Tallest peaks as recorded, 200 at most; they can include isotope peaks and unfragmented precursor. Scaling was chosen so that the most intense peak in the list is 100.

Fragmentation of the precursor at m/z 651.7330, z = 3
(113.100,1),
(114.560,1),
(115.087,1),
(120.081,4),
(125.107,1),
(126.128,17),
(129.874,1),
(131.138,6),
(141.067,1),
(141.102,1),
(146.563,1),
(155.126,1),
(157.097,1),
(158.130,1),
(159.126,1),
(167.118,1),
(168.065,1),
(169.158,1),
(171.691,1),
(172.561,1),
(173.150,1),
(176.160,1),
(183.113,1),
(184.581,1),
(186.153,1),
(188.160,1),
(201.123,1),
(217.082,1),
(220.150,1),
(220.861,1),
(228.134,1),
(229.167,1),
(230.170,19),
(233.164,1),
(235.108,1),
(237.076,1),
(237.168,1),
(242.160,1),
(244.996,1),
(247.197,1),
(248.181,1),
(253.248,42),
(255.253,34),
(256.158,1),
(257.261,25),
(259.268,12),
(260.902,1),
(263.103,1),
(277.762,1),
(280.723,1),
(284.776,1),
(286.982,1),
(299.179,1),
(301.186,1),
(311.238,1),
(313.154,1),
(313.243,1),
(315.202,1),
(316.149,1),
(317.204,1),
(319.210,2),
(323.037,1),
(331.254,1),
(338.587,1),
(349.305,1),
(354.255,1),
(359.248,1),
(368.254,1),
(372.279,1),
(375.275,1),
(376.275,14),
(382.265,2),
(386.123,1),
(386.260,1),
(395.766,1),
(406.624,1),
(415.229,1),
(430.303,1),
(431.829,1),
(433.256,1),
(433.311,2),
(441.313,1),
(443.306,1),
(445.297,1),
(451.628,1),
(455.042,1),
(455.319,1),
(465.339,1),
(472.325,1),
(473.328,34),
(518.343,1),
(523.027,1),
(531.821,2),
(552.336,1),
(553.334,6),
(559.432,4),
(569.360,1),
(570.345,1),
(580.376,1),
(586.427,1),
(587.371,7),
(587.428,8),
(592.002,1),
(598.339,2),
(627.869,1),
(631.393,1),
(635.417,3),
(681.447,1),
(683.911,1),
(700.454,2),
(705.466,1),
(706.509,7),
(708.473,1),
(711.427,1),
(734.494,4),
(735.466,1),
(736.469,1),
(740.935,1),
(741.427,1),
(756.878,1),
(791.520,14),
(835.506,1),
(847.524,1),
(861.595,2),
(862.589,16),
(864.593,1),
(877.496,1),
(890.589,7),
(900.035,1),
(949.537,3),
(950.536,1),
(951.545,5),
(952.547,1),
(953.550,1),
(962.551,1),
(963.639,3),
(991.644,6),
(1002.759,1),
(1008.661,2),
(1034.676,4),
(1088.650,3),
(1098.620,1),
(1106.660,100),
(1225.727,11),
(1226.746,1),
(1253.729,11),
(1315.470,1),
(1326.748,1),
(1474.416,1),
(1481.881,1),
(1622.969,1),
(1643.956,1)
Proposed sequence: [+229.1629]-K[+229.1629]FGVTDFINPK[+229.1629] [0.99]
Mods: a TMT 6/10/11-plex tag on the N-terminus, a TMT 6/10/11-plex tag on K1 and a TMT 6/10/11-plex tag on K11
Chemical formula: C84[13C]12H152N17[15N]3O22
Calculated mass: 1952.1704 Da
Precursor mass error: +3.5 ppm
Cleavages seen: 10 of 10
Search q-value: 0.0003
Source protein: Alcohol dehydrogenase 1 (KIW84_052486, A0A9D5AHH6)
Position in protein: 239-249
Measured neutral mass: 1952.177 Da
Order not shown by the fragments: none
Annotated peaks: 1106.660: b6, 473.328: y2, 230.170: intact tag, 126.128: reporter ion, 862.589: a4, 376.275: y1, 791.520: b3, 1253.729: b7, 1225.727: a7, 587.428: b1, 587.371: y3, 890.589: b4, 131.138: reporter ion, 734.494: b2, 120.081: F immonium, 559.432: a1, 1088.650: b6-H2O, 700.454: y4, 569.360: y3-H2O, 570.345: y3-NH3, 847.524: y5, 237.168: y2 2+, 683.911: b8 2+, 217.082: TD internal, 962.551: y6, 235.108: DF-CO internal, 359.248: y1-NH3, 740.935: b9 2+, 263.103: DF internal, 183.113: VT-H2O internal, 455.319: y2-H2O, 316.149: VTD internal, 228.134: IN internal, 201.123: VT internal, 157.097: GV internal

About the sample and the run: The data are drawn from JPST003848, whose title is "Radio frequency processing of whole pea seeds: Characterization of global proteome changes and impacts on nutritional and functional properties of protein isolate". Source species: Lathyrus oleraceus subsp. oleraceus. Sample details: material: seed protein isolate. The peptides result from digestion with trypsin. Note that the instrument was Q Exactive.